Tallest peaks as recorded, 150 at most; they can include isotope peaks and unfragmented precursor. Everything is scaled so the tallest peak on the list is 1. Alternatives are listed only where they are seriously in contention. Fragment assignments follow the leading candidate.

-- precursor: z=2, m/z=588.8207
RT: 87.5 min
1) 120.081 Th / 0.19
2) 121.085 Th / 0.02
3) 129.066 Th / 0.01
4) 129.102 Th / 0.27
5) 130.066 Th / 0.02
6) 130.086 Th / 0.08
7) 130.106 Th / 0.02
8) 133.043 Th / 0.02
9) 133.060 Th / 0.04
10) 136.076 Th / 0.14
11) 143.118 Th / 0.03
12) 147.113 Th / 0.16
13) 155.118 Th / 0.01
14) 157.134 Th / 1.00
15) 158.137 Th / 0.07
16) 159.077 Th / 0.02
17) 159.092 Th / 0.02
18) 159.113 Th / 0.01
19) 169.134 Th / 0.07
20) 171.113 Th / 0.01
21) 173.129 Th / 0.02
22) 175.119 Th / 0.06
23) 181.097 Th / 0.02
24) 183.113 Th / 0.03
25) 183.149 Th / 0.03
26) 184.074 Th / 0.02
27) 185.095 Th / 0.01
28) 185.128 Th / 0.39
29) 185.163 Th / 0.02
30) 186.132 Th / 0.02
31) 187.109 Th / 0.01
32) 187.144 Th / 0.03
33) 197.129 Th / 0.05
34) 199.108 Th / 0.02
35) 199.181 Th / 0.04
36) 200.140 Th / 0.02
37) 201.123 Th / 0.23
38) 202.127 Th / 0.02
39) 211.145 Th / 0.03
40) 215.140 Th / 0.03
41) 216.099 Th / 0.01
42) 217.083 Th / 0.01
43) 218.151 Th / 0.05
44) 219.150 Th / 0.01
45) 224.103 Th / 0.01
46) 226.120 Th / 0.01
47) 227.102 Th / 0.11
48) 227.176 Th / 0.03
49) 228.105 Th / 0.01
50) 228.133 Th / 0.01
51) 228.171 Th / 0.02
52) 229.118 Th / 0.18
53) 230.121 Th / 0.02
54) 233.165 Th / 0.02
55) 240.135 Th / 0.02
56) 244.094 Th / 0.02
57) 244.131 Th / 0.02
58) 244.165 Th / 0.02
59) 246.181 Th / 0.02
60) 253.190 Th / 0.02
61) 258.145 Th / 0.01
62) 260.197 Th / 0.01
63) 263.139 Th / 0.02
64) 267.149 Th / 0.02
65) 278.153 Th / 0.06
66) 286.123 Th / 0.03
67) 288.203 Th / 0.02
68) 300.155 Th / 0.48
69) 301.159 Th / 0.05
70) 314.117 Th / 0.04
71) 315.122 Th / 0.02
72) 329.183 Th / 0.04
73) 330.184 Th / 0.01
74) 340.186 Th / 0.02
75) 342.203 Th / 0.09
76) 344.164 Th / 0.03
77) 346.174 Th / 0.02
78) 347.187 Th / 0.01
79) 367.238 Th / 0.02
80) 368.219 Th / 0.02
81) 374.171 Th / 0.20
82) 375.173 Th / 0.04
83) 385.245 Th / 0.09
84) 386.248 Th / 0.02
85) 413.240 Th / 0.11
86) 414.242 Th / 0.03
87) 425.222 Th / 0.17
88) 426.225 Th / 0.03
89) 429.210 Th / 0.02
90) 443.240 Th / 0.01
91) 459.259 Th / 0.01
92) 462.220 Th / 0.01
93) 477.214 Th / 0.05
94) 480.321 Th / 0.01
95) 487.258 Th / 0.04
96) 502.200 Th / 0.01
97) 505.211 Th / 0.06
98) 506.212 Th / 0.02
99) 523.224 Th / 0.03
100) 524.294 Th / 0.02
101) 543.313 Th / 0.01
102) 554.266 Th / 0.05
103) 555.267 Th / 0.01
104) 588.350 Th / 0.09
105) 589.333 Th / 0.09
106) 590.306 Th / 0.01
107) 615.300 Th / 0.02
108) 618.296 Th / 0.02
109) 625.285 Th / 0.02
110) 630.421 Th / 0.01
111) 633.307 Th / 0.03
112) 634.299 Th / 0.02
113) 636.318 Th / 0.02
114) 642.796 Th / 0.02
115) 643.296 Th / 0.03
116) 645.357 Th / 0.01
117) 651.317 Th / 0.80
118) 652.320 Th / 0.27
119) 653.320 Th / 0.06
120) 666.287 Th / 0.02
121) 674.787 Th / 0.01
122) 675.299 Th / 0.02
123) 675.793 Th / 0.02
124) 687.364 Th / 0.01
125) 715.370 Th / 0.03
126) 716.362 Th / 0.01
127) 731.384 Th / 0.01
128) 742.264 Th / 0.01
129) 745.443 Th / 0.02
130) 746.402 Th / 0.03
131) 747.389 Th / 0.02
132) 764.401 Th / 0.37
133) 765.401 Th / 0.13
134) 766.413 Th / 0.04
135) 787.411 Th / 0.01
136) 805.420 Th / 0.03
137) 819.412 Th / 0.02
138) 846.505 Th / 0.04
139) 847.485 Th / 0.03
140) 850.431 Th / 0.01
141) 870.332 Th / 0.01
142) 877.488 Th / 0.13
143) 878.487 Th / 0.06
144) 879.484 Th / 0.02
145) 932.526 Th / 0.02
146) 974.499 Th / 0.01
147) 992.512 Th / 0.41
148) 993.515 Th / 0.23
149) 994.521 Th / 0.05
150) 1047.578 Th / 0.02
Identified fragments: 147.113 is y1 +K; 278.153 is y2 +M; 425.222 is y3 +F; 554.266 is y4 +E; 651.317 is y5 +P; 764.401 is y6 +L; 877.488 is y7 +I; 992.512 is y8 +D; 185.128 is b2 +AL; 300.155 is b3 +D; 413.240 is b4 +I; 129.102 is y1-H2O; 130.086 is y1-NH3; 633.307 is y5-H2O; 974.499 is y8-H2O; 157.134 is a2; 385.245 is a4; 183.149 is int. LP-CO; 199.108 is int. PE-CO; 199.181 is int. IL-CO; 201.123 is int. LD-CO; 211.145 is int. LP; 227.102 is int. PE; 227.176 is int. IL; 229.118 is int. LD; 340.186 is int. LPE; 342.203 is int. LDI; 374.171 is int. PEF; 487.258 is int. LPEF; 505.211 is int. PEFM; 120.081 is immonium F; 121.085 is immonium F isotope; 130.106 is y1-H2O isotope; 158.137 is a2 isotope; 186.132 is b2 isotope; 202.127 is int. LD-CO isotope; 228.105 is int. PE isotope; 230.121 is int. LD isotope; 301.159 is b3 isotope; 375.173 is int. PEF isotope; 386.248 is a4 isotope; 414.242 is b4 isotope; 426.225 is y3 isotope; 506.212 is int. PEFM isotope; 555.267 is y4 isotope; 652.320 is y5 isotope; 653.320 is y5 2nd isotope; 765.401 is y6 isotope; 878.487 is y7 isotope; 879.484 is y7 2nd isotope; 993.515 is y8 isotope; 994.521 is y8 2nd isotope
ID: ALDILPEFMK, probability 0.99
PTMs: none
Theoretical neutral mass: 1175.6260 Da
Precursor error: +0.7 ppm
Bond coverage: 8 of 9
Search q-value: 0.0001
Protein match: Vitellogenin domain-containing protein (apobb.1, A0A8C4GX89)
Observed mass: 1175.627 Da
Residues the ladder does not order: A1-L2

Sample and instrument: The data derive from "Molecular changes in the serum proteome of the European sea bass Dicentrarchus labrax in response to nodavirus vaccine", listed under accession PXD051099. Derived from Dicentrarchus labrax. Sample details: material: blood serum. Proteins were proteolysed with trypsin. Tandem mass spectra were obtained on Orbitrap Exploris 480.